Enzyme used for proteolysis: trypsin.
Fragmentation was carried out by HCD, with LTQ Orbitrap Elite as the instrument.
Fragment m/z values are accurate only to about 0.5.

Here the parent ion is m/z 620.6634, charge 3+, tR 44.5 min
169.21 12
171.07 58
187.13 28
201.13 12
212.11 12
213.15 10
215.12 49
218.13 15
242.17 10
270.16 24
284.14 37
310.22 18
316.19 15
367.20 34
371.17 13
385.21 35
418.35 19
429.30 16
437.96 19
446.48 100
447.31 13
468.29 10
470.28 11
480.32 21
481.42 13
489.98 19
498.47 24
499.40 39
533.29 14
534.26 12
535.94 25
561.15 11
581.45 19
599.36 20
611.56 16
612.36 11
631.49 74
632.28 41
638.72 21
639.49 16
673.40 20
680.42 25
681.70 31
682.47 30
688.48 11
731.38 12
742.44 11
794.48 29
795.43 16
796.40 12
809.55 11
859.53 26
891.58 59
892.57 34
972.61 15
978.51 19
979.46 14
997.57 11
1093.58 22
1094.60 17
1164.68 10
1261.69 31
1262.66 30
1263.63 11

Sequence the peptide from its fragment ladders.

Precursor at m/z 620.6634 and 3+, hence neutral mass 1858.968 Da.

y ladder as read from the C-terminus, with water plus a proton (19.018) as the base:
y2 218.13: +199.11 = a mass that would fit A + K/Q
y4 418.35: +200.22 = a mass that would fit A + E, or C + P, or L/I + S, or T + V
y5 533.29: +114.94 = D
y6 680.42: +147.13 = F
y7 794.48: +114.06 = N
y8 891.58: +97.10 = P
y9 978.51: +86.93 = S
y10 1093.58: +115.07 = D
y11 1164.68: +71.10 = A
y12 1261.69: +97.01 = P
The last y ion falls 598.29 short of MH+, which corresponds to unidentified residues

b ladder, read from the N-terminal end, beginning with a proton (1.007):
b2 171.07: +170.06 = a mass that would fit A + V, or G + L/I
b3 284.14: +113.07 = L/I
b4 385.21: +101.07 = T
b5 498.47: +113.26 = L/I
b6 599.36: +100.89 = T

The steps fix [gap 170.06]LTLTPADSPNFD[gap 200.22][gap 199.11], where a mass stands for residues that they leave open. I and L are not distinguished.

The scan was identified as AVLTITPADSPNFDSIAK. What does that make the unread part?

- AV: calculated 170.106, observed 170.06
- SI: calculated 200.116, observed 200.22
- AK: calculated 199.132, observed 199.11
Calculated mass 1858.968 Da; observed 1858.968 Da.

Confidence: almost certain
Labelled peaks:
* 218.13 = y2+
* 418.35 = y4+
* 533.29 = y5+
* 680.42 = y6+
* 794.48 = y7+
* 891.58 = y8+
* 446.48 = y8++
* 978.51 = y9+
* 489.98 = y9++
* 1093.58 = y10+
* 1164.68 = y11+
* 1261.69 = y12+
* 631.49 = y12++
* 681.70 = y13++
* 171.07 = b2+
* 284.14 = b3+
* 385.21 = b4+
* 498.47 = b5+
* 599.36 = b6+
* 367.20 = b4-H2O+
* 480.32 = b5-H2O+
* 581.45 = b6-H2O+
* 795.43 = y7+ iso1
* 892.57 = y8+ iso1
* 979.46 = y9+ iso1
* 1094.60 = y10+ iso1
* 1262.66 = y12+ iso1